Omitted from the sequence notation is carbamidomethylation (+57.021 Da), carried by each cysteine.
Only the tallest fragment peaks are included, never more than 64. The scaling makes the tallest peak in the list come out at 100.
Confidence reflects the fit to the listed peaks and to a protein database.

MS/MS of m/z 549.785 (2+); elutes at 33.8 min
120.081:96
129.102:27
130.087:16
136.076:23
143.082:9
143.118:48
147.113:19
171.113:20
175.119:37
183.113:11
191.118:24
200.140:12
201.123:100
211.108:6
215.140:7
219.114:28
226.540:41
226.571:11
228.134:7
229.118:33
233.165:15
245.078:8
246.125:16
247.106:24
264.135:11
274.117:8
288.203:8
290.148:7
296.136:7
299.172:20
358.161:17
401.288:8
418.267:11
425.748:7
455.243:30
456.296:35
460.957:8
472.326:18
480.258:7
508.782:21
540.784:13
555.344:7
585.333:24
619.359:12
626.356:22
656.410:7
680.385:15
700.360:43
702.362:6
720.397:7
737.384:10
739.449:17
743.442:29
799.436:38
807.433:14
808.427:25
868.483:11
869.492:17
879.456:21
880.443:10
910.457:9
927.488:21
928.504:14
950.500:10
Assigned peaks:
* 136.076 = Imm-Y
* 175.119 = y1
* 264.135 = a2
* 274.117 = b2-H2O
* 288.203 = y2
* 401.288 = y3
* 472.326 = y4
* 540.784 = prec-H2O++
* 619.359 = y5
* 656.410 = y6-CH4SO
* 743.442 = y7-CH4SO
* 807.433 = y7
Peptide: QYSTM[+15.9949]ALIR (probable, 90%)
Modified residues: oxidation on M5; Elemental formula: C47H79N13O15S; Protein: Probable beta-glucosidase G (FOMPIDRAFT_98148, S8DUK8); Residues: 388-396; Measured neutral mass: 1097.555 Da; Stretches of unproven order: Q1-Y2, S3-T4
Likely co-fragmented peptide: DLELAHSAIK, charge 2, m/z 548.80; its peaks: y1 147.113, b2 229.118, b3 358.161, y4 418.267, y7 739.449, y8 868.483, b9 950.500

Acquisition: Taxon: Fomitopsis pinicola. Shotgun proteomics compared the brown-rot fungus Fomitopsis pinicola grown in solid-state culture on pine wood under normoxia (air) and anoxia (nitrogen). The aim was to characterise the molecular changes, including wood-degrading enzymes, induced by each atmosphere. The sample was digested using trypsin. Measurements were performed with Orbitrap Exploris 480 as the instrument.